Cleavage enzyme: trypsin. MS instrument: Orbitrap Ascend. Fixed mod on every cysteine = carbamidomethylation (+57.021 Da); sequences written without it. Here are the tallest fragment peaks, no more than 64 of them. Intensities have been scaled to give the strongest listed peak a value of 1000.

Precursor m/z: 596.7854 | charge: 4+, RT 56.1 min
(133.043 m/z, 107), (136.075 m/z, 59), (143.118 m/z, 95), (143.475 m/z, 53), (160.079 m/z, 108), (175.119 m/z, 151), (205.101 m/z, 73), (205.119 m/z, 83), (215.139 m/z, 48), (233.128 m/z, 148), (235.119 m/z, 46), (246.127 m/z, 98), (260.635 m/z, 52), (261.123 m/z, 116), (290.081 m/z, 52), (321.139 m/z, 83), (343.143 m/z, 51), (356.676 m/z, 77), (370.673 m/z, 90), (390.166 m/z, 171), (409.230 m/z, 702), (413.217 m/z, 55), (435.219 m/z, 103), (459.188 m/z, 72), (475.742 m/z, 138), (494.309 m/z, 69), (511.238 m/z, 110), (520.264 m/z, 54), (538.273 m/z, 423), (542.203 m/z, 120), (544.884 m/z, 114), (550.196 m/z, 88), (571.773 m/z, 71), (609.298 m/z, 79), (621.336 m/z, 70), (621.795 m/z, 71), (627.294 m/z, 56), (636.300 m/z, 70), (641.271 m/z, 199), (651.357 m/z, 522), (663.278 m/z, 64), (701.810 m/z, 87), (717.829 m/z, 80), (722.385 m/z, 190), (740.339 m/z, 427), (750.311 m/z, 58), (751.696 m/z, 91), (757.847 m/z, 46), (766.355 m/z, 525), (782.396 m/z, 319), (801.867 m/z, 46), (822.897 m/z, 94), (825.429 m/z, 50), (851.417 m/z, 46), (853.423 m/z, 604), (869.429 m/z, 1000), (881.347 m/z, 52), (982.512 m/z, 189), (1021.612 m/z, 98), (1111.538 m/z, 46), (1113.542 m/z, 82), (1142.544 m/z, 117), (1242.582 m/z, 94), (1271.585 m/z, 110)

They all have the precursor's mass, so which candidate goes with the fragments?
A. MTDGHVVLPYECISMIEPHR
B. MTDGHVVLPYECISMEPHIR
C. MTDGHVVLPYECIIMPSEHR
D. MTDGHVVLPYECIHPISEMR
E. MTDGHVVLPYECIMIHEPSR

(A)

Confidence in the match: high
Assignments: y7 = 869.43 | y3 = 409.23 | b8 = 853.42 | y12²⁺ = 766.36 | y5 = 651.36 | b7 = 740.34 | y4 = 538.27 | y6 = 782.40 | b6 = 641.27 | y8 = 982.51 | PYE internal = 390.17 | y1 = 175.12 | b9²⁺ = 475.74 | b5 = 542.20 | y9 = 1142.54 | y4-NH3²⁺ = 261.12 | y12³⁺ = 511.24 | y10 = 1271.59 | immonium C(cam) = 133.04 | y7²⁺ = 435.22 | b11 = 1242.58 | y13²⁺ = 822.90 | y19³⁺ = 751.70 | b7²⁺ = 370.67 | PYEC internal = 550.20 | b12²⁺ = 701.81 | y3²⁺ = 205.12 | b6²⁺ = 321.14 | b10 = 1113.54 | y11²⁺ = 717.83 | a2 = 205.10 | b11²⁺ = 621.80 | y9²⁺ = 571.77 | y10²⁺ = 636.30 | PYECI internal = 663.28 | immonium Y = 136.08 | PYECIS internal = 750.31 | y10-H2O²⁺ = 627.29 | y4-H2O = 520.26 | EC internal = 290.08 | y4-H2O²⁺ = 260.64 | a8 = 825.43 | y7-H2O = 851.42 | b14²⁺ = 801.87 | y12-NH3²⁺ = 757.85 | PH internal = 235.12